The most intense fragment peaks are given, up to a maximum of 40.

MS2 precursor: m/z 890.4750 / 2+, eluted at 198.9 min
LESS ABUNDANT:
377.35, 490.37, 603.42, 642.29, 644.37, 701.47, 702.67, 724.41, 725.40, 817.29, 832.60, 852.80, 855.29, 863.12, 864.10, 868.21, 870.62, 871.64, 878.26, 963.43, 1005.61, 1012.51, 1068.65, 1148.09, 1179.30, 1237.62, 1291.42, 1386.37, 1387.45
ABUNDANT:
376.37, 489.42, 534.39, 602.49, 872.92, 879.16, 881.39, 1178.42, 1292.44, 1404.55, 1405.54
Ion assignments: 376.37 (y1), 489.42 (y2), 602.49 (y3), 1404.55 (b13), 1178.42 (b11), 881.39 (precursor-H2O^2), 1291.42 (b12), 603.42 (y3 13C), 701.47 (y4), 377.35 (y1 13C), 490.37 (y2 13C), 832.60 (y5), 817.29 (b8), 963.43 (y6), 1179.30 (b11 13C)
Best match: DLDTVASDMMVLLK(+229.16)
P(correct): 99%
Competing matches: none
PTMs: a TMT 6/10/11-plex tag on K14 | Molecular formula: C74[13C]4H135N16[15N]O25S2 | Error: -0.4 ppm | Bonds covered: 6 of 13 | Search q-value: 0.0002 | Species: Mus musculus | Neutral mass: 1778.935 Da

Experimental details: The sample originates from Mus musculus. The study looks for cell-surface interaction partners of the glycan binding protein galectin-1 in mouse myoblasts, since these interactions influence myogenic differentiation. A proximity labeling (APEX) galectin-1 construct biotinylated nearby proteins, which were enriched on streptavidin and quantified by TMT-multiplexed LC-MS/MS. Sample conditions: strain: C2C12; material: myoblast cells; treatment: APEX-galectin-1 proximity labeling; extract: streptavidin enrichment of biotinylated proteins. Proteins were proteolysed with trypsin. Run on Orbitrap Fusion, fragmented with CID. Fragment m/z values are accurate only to about 0.5.